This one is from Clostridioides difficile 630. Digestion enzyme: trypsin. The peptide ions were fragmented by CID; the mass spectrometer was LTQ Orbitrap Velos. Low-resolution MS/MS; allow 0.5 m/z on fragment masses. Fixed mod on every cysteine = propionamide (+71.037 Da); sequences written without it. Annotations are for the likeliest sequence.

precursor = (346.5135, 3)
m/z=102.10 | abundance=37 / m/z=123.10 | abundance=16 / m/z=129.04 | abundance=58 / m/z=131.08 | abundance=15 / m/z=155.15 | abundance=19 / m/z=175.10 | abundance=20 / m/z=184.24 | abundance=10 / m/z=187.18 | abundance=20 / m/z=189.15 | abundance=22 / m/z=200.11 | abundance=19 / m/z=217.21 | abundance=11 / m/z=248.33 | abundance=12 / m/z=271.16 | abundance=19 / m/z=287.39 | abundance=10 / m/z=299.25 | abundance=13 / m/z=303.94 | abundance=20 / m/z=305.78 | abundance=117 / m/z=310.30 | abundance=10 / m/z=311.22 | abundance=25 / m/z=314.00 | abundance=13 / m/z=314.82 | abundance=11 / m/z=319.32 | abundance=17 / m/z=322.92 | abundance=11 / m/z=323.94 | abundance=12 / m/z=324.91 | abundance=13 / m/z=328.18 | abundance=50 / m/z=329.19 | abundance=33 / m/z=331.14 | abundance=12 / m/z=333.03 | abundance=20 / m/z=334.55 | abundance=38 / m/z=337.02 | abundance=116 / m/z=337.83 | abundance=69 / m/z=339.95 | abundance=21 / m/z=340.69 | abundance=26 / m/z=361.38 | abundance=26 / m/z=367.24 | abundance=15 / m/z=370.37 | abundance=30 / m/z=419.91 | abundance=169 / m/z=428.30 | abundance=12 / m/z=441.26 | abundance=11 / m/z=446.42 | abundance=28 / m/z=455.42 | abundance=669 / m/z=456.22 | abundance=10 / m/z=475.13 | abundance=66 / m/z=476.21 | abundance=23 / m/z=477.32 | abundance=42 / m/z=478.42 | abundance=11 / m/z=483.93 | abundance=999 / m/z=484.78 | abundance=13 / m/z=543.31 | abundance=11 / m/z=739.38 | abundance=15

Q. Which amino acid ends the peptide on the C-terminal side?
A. The residue is lysine (K).

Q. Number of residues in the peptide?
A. 10 residues.

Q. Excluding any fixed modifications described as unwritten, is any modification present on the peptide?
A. No, nothing to report.

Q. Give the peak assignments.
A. 305.78 y5 2+; 370.37 y6 2+ +E; 419.91 y7 2+ +V; 455.42 y8 2+ +A; 483.93 y9 2+ +G; 129.04 b2 +AG; 187.18 y2-NH3; 477.32 y4-H2O; 361.38 y6-H2O 2+; 340.69 parent-H2O 3+; 478.42 y4-H2O 13C

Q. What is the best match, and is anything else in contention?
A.
- AGAVEDKYGK (99%)

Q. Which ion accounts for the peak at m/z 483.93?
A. The m/z 483.93 peak is y9 2+, meaning the last 9 residues (GAVEDKYGK), charge 2+.

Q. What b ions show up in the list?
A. b2.

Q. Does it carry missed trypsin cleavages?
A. Count: 1. Location: after K7.

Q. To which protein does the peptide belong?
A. Precursor of the S-layer proteins (slpA, Q183M8), residues 194 to 203.